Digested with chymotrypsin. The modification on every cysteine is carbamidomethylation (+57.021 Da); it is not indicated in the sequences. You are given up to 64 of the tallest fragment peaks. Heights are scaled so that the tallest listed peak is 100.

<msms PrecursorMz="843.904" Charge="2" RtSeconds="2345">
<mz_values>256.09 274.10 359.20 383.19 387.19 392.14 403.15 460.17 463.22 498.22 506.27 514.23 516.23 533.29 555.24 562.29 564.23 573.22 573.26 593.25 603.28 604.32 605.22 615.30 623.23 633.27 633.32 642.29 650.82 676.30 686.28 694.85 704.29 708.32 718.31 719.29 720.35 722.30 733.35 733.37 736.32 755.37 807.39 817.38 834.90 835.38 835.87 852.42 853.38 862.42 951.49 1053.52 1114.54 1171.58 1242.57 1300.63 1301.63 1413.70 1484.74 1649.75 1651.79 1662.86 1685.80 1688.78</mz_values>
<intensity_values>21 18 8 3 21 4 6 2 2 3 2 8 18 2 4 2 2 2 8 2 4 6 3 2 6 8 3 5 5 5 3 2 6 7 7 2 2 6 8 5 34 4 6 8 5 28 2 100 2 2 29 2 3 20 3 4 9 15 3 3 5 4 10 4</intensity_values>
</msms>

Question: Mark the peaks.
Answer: y5 at 514.23, y6 +Q at 642.29, y7 +L at 755.37, y8 +P at 852.42, y9 +V at 951.49, y10 +Y at 1114.54, y11 +G at 1171.58, y12 +E at 1300.63, y12^2 at 650.82, y13 +I at 1413.70, y14 +A at 1484.74, b3 +DSA at 274.10, b4 +I at 387.19, b5 +E at 516.23, b6 +G at 573.26, b7 +Y at 736.32, b8 +V at 835.38, b3-H2O at 256.09, b5-H2O at 498.22, b6-H2O at 555.24, b7-H2O at 718.31, b8-H2O at 817.38, a4 at 359.20, a7 at 708.32, a8 at 807.39, precursor-H2O^2 at 834.90, internal IEGY at 463.22, internal PLQHGA at 604.32

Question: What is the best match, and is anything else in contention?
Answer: DSAIEGYVPLQHGAET
Probability: 99%
Lower-ranked matches: none in contention

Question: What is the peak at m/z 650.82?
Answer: Peak m/z 650.82 -> y12^2: the last 12 residues (EGYVPLQHGAET), charge 2+.

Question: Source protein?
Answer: Serine/threonine-protein phosphatase BSU1 (BSU1, Q9LR78), residues 417 to 432 (not unique: other genes encoding it, 2).

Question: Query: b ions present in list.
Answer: b3, b4, b5, b6, b7 and b8.